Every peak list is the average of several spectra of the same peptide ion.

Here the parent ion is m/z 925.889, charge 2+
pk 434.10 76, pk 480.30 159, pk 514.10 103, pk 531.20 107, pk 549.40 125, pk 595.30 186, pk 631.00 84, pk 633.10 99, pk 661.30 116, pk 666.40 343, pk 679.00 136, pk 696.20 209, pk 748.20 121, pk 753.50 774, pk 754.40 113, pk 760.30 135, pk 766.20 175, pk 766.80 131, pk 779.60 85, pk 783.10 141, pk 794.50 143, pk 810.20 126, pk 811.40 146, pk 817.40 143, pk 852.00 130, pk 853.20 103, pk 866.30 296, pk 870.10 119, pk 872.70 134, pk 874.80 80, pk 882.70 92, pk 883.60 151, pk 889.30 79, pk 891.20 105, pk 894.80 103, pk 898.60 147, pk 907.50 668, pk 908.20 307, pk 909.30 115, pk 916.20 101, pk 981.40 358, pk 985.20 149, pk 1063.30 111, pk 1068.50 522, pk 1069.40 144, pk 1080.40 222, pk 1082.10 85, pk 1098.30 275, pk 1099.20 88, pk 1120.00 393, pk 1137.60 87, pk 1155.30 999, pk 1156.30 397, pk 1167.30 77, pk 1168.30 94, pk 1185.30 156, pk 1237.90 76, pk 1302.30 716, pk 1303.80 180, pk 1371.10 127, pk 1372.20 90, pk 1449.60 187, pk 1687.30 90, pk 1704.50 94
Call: GNDDFFSSDLSADDFAK - 0.99
Modifications: none
Calculated mass: 1849.7643 Da
Share of listed intensity explained: 59%
From protein: UPF0613 protein PB24D3.06c (SPAPB24D3.06c, Q9C0Y8)
Location: 209-225
Species: Schizosaccharomyces pombe
Stretches of unproven order: G1-D4, D14-A16
What each peak is: 480.30: y4 | 595.30: y5 | 666.40: y6 | 753.50: y7 | 866.30: y8 | 434.10: y8++ | 981.40: y9 | 1068.50: y10 | 1155.30: y11 | 1302.30: y12 | 1449.60: y13 | 696.20: b6 | 783.10: b7 | 870.10: b8 | 985.20: b9 | 1098.30: b10 | 1185.30: b11 | 1704.50: b16 | 531.20: b5-H2O | 679.00: b6-NH3 | 766.20: b7-NH3 | 1080.40: b10-H2O | 1167.30: b11-H2O | 1168.30: b11-NH3 | 754.40: y7 isotope | 1069.40: y10 isotope | 1099.20: b10 isotope | 1156.30: y11 isotope

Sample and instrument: organism=Schizosaccharomyces pombe. Ion dissociation was performed by CID. Fragments were measured at unit resolution, so match them within 0.5 m/z.